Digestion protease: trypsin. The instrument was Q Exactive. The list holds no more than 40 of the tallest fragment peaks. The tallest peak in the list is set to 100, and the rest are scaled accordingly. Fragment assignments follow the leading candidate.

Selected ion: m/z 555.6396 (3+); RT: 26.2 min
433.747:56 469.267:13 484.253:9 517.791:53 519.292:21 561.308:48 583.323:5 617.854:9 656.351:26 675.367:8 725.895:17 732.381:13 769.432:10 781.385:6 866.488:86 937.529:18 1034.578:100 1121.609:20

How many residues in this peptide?
Peptide length = 16 residues.

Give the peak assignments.
  519.292 y5
  656.351 y6 +H
  769.432 y7 +L
  866.488 y8 +P
  433.747 y8²⁺
  937.529 y9 +A
  469.267 y9²⁺
  1034.578 y10 +P
  517.791 y10²⁺
  1121.609 y11 +S
  561.308 y11²⁺
  617.854 y12²⁺ +L
  675.367 y13²⁺ +D
  725.895 y14²⁺ +T

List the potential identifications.
TITDLSPAPLHGSSLR
Estimated probability: 99%

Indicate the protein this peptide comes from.
Arogenate dehydratase 4, chloroplastic (ADT4, O22241), residues 111 to 126 (shared; other genes: 4).

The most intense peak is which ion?
At m/z 1034.578: y10, corresponding to the last 10 residues (PAPLHGSSLR), charge 1+.

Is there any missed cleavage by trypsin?
It has none.

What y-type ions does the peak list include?
y5, y6, y7, y8, y9, y10, y11, y12, y13 and y14.